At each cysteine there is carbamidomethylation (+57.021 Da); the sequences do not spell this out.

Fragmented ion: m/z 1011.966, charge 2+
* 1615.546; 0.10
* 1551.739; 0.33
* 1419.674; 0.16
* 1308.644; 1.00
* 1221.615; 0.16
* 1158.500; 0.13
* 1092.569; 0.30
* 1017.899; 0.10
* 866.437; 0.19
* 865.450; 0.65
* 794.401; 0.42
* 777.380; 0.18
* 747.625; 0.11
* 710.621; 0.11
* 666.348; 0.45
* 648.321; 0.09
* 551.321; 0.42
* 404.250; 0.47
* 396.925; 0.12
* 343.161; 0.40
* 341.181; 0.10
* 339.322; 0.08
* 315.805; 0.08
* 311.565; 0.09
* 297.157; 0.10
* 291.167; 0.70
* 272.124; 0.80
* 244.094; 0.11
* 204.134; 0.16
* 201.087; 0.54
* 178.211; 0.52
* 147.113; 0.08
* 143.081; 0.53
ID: AAEAEDQSENLAQDFLSGK [very strong, 99%]
Modified residues: none
Elemental formula: C84H131N23O35
Calculated mass: 2021.9178 Da
Explained intensity: 82%
Backbone bonds with an ion: 15 of 18
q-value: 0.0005
Protein: Vacuolar protein sorting-associated protein 37C (LOC113494446, A0A7E5VJW1)
Residues: 117-135
Measured neutral mass: 2021.917 Da
Cleavage: one end was not made by the enzyme
Peak identities:
* 1615.546; 0.10 <unknown>
* 1551.739; 0.33 <y14>
* 1419.674; 0.16 <y13-NH3>
* 1308.644; 1.00 <y12>
* 1221.615; 0.16 <y11>
* 1158.500; 0.13 <b11>
* 1092.569; 0.30 <y10>
* 1017.899; 0.10 <unknown>
* 866.437; 0.19 <unknown>
* 865.450; 0.65 <y8>
* 794.401; 0.42 <y7>
* 777.380; 0.18 <y7-NH3>
* 747.625; 0.11 <unknown>
* 710.621; 0.11 <unknown>
* 666.348; 0.45 <y6>
* 648.321; 0.09 <unknown>
* 551.321; 0.42 <y5>
* 404.250; 0.47 <y4>
* 396.925; 0.12 <unknown>
* 343.161; 0.40 <b4>
* 341.181; 0.10 <unknown>
* 339.322; 0.08 <unknown>
* 315.805; 0.08 <unknown>
* 311.565; 0.09 <unknown>
* 297.157; 0.10 <unknown>
* 291.167; 0.70 <y3>
* 272.124; 0.80 <b3>
* 244.094; 0.11 <DQ internal>
* 204.134; 0.16 <y2>
* 201.087; 0.54 <AE internal>
* 178.211; 0.52 <unknown>
* 147.113; 0.08 <y1>
* 143.081; 0.53 <b2>

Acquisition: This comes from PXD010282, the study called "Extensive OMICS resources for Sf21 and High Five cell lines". Organisms in this study: Spodoptera frugiperda and Trichoplusia ni. The sample: strain: High Five; material: cells; extract: tryptic peptides, high pH reversed-phase prefractionated; method: MaxQuant Andromeda peak list, HCD FTMS. The peptides come from proteins digested with trypsin. Peaks come from MaxQuant's processed lists, in which most multiply charged fragments are given as 1+.